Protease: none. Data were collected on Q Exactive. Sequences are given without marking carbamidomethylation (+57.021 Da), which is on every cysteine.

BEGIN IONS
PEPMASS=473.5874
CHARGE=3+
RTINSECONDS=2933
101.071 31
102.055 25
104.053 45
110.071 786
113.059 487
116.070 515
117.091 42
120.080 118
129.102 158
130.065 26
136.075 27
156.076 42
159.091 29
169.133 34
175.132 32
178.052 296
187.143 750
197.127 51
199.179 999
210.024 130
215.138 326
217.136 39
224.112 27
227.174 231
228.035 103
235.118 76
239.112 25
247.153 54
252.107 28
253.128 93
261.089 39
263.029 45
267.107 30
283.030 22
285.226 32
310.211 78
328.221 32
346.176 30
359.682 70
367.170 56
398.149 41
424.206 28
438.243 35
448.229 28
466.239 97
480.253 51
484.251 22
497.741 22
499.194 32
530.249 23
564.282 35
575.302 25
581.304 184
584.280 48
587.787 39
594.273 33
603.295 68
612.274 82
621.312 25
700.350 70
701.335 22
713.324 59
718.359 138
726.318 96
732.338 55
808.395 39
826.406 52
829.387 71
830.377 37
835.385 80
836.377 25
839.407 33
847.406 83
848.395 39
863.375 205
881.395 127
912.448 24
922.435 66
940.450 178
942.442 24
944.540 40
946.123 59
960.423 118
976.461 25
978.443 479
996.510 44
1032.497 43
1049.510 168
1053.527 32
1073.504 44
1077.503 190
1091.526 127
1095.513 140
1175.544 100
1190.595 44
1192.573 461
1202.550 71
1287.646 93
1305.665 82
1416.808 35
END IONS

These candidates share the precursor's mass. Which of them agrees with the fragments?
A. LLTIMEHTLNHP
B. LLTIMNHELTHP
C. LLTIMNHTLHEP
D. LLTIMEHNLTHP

LLTIMEHTLNHP, candidate A.

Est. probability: 0.99
Peak identities:
199.179,a2
110.071,imm(H)
187.143,LT-CO internal
116.070,y1
978.443,y8
1192.573,y10
215.138,LT internal
227.174,b2
581.304,y5
718.359,y6
1091.526,y9
960.423,y8-H2O
1175.544,y10-NH3
466.239,HTLN internal
253.128,y2
1287.646,y11-H2O
847.406,y7
1305.665,y11
310.211,b3-H2O
235.118,y2-H2O
829.387,y7-H2O
359.682,y6(2+)
700.350,y6-H2O
367.170,y3
197.127,LT-H2O internal
480.253,y4
104.053,imm(M)
1073.504,y9-H2O
398.149,MEH internal
587.787,y10-H2O(2+)
261.089,ME internal
830.377,y7-NH3
564.282,y5-NH3
328.221,b3
499.194,MEHT internal
267.107,EH internal
346.176,TIM internal
252.107,NH internal
424.206,y7(2+)
224.112,NH-CO internal
575.302,b10-NH3(2+)
102.055,imm(E)
239.112,HT internal
701.335,y6-NH3